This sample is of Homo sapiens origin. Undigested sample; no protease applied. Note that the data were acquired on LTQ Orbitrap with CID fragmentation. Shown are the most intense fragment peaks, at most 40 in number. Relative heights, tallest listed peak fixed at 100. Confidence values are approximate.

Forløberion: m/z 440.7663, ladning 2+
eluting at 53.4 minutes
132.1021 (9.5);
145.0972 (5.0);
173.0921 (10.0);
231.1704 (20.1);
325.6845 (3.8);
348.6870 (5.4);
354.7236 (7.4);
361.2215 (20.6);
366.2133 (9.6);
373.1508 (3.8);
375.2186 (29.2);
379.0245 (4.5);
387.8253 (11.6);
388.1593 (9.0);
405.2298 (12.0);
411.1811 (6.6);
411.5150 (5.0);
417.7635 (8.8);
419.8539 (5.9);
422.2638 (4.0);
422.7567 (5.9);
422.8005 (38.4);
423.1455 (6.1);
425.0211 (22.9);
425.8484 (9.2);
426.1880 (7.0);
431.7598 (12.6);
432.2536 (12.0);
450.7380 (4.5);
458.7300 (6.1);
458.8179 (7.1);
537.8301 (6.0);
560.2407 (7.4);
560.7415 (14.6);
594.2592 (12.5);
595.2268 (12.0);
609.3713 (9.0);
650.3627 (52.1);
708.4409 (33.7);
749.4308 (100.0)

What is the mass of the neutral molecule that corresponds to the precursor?
Result 879.518 Da; calc: (m/z − 1.00728) × 2.

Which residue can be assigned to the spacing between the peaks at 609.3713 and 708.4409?
The step is 99.0696; valine (V) has residue mass 99.0684 and matches it.

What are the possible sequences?
TAVGHALVL [0.98]

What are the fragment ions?
132.1021 y1 | 231.1704 y2 | 609.3713 y6 | 708.4409 y7 | 354.7236 y7^2 | 173.0921 b2 | 650.3627 b7 | 325.6845 b7^2 | 749.4308 b8 | 375.2186 b8^2 | 366.2133 b8-18^2 | 145.0972 a2 | 431.7598 precursor-18^2 | 432.2536 precursor-17^2

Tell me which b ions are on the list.
b2, b7 and b8.

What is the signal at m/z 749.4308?
You are looking at b8 at m/z 749.4308, which corresponds to the first 8 residues (TAVGHALV), charge 1+.

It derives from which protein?
Collagen alpha-3(VI) chain (COL6A3, P12111), residues 2560 to 2568.

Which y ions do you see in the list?
y1, y2, y6 and y7.